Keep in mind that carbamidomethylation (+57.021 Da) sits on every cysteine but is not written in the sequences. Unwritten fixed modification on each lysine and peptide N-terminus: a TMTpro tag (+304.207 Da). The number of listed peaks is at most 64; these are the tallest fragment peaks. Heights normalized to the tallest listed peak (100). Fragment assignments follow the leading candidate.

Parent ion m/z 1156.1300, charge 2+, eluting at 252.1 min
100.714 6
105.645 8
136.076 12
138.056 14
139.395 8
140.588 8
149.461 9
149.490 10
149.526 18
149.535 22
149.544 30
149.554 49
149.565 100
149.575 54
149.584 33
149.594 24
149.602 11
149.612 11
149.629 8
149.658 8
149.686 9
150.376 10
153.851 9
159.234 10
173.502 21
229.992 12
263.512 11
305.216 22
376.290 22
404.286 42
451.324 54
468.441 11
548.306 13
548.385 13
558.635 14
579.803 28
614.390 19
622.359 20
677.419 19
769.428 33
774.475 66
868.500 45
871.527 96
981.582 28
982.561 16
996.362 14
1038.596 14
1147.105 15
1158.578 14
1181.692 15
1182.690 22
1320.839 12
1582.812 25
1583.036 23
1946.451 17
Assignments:
451.324 → y1
677.419 → y3
774.475 → y4
871.527 → y5
404.286 → b1
622.359 → b3
769.428 → b4
868.500 → b5
981.582 → b6
1038.596 → b7
982.561 → y6-H2O
376.290 → a1
305.216 → intact tag
Hits:
#1 VSMFVLGTGDEPPPEK | 99%
Modifications: only the fixed ones | Chemical formula: C92[13C]14H169N19[15N]4O31S | Explained intensity: 38% | Cleavages seen: 10 of 15 | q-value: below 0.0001 | From protein: Myoferlin (Myof, Q69ZN7) | Protein positions: 318-333 | Measured neutral mass: 2310.245 Da | Order taken from the database: S2-M3, T8-E11, P14-E15

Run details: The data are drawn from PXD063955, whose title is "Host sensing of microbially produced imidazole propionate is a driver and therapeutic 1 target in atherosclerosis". The sample was prepared from Mus musculus. Digested with trypsin. Setup: Orbitrap Fusion, HCD.